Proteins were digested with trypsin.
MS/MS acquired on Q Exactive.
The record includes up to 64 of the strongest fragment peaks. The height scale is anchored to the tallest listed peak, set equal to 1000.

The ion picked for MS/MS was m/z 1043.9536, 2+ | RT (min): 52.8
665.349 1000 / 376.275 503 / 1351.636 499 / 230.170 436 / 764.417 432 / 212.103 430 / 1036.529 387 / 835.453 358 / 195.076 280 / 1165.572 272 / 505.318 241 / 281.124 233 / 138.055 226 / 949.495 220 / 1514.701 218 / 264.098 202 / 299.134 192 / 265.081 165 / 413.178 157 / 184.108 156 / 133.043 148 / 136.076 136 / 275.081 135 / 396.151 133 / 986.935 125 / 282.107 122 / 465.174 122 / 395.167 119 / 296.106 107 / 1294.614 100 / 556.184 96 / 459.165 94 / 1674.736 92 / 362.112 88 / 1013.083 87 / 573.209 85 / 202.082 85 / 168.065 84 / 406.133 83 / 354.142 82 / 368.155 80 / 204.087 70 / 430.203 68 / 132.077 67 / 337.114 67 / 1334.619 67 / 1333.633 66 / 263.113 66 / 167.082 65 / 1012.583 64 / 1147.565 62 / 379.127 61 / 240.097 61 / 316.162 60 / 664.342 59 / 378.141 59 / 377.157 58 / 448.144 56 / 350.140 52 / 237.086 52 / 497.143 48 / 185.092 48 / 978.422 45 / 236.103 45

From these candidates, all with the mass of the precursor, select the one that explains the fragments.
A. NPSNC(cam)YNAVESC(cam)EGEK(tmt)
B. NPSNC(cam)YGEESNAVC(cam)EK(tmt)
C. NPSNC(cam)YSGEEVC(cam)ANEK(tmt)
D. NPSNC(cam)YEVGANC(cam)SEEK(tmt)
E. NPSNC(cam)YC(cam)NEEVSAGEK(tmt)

Best fit: B

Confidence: very strong
Ions assigned: 133.043 [C(cam) immonium], 136.076 [Y immonium], 167.082 [internal PS-H2O], 184.108 [a2], 185.092 [internal PS], 195.076 [b2-NH3], 202.082 [internal SN], 212.103 [b2], 230.170 [intact tag], 275.081 [internal NC(cam)], 281.124 [b3-H2O], 282.107 [b3-NH3], 299.134 [b3], 362.112 [internal SNC(cam)], 376.275 [y1], 395.167 [b4-H2O], 396.151 [b4-NH3], 413.178 [b4], 459.165 [internal PSNC(cam)], 505.318 [y2], 556.184 [b5-NH3], 573.209 [b5], 665.349 [y3], 764.417 [y4], 835.453 [y5], 949.495 [y6], 978.422 [y15-NH3²⁺], 986.935 [y15²⁺], 1036.529 [y7], 1147.565 [y8-H2O], 1165.572 [y8], 1294.614 [y9], 1333.633 [y10-H2O], 1334.619 [y10-NH3], 1351.636 [y10], 1514.701 [y11], 1674.736 [y12]